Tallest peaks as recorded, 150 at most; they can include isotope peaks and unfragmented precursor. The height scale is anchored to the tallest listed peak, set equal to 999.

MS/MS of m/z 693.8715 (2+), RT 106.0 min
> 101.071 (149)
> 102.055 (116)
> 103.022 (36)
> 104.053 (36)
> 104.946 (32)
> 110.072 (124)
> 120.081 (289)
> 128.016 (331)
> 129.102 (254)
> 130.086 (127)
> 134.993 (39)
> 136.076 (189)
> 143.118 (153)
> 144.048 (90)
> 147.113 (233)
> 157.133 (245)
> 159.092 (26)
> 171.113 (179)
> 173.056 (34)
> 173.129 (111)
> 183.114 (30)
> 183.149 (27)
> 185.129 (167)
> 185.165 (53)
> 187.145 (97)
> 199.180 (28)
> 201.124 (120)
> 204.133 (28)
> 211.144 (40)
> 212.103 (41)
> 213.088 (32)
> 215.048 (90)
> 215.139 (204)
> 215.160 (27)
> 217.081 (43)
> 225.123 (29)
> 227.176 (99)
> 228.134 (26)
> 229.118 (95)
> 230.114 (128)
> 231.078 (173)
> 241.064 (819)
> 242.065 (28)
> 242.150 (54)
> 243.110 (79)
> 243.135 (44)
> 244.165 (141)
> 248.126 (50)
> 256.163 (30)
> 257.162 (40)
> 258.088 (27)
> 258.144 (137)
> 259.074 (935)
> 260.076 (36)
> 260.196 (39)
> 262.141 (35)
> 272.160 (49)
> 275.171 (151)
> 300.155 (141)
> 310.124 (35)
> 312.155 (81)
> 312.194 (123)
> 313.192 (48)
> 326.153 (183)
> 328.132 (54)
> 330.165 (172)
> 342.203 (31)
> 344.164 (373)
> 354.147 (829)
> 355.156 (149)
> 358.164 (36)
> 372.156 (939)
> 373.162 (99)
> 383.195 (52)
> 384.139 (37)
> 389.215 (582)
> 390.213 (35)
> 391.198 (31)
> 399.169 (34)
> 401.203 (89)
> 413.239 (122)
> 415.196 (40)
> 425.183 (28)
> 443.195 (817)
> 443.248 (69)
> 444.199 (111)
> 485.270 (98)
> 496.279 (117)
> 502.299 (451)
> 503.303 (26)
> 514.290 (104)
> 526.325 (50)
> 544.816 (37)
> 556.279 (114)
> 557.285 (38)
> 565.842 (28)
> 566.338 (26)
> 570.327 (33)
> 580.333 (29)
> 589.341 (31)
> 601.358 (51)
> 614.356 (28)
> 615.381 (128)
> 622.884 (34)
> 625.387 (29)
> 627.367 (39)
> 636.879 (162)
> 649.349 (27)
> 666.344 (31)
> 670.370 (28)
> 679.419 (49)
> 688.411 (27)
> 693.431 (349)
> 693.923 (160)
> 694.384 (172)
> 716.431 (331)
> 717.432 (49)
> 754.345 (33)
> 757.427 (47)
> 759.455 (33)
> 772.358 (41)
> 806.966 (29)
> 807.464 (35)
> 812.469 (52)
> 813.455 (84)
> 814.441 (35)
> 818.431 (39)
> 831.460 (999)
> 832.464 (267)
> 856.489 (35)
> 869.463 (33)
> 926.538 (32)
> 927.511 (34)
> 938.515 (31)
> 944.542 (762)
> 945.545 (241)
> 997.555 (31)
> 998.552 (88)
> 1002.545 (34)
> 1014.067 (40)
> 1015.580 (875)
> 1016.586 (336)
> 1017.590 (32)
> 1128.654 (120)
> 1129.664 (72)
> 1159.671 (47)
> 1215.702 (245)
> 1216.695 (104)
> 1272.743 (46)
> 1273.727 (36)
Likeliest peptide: QIAENIESINQK
P(correct): 90%
PTMs: none | Elemental formula: C58H99N17O22 | Theoretical neutral mass: 1385.7151 Da | Cleavages seen: 6 of 11 | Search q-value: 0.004 | Organism: Mus musculus | Measured neutral mass: 1385.728 Da
Fragment assignments:
101.07	a1+
102.06	imm(E)
129.10	y1-H2O+
130.09	y1-NH3+
147.11	y1+
225.12	b2-NH3+
242.15	b2+
257.16	y2-H2O+
258.14	y2-NH3+
275.17	y2+
389.22	y3+
485.27	y4-NH3+
502.30	y4+
503.30	y4+ 13C
556.28	b5+
557.29	b5+ 13C
813.46	y7-H2O+
831.46	y7+
832.46	y7+ 13C

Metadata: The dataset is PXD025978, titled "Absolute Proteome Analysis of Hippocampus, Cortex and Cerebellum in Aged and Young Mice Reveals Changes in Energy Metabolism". Organism(s): Mus musculus. Sample conditions: strain: C57BL/10J; extract: SDS lysate, MED FASP LysC and trypsin digest. The protein sample was treated with trypsin for digestion. Data were collected with HCD fragmentation on Q Exactive HF.